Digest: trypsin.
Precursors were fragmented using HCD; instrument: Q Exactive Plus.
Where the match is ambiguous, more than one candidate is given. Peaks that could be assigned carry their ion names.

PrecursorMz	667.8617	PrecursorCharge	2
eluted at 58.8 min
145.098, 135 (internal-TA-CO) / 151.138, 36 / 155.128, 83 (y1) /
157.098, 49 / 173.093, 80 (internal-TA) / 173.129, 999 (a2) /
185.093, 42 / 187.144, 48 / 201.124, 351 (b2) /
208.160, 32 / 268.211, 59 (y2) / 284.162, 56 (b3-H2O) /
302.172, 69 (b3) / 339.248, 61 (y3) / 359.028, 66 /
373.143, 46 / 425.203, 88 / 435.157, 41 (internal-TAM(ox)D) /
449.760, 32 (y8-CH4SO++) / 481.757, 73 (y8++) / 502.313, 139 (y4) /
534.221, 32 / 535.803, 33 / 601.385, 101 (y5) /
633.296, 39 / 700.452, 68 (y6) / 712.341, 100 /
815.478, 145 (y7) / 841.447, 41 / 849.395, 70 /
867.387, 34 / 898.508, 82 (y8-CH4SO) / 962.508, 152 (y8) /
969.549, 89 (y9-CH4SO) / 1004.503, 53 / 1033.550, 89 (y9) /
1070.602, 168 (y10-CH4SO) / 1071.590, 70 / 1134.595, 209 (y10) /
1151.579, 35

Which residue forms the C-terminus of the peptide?
It is lysine (K).

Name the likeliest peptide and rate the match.
TVTAM(ox)DVVYALK(+8)
How sure: 99%
Not ruled out: nothing close

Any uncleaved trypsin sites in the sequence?
Missed sites: 0.

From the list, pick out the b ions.
b2 and b3.

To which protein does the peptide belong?
Histone H4 (H4C1, P62805), residues 81 to 92.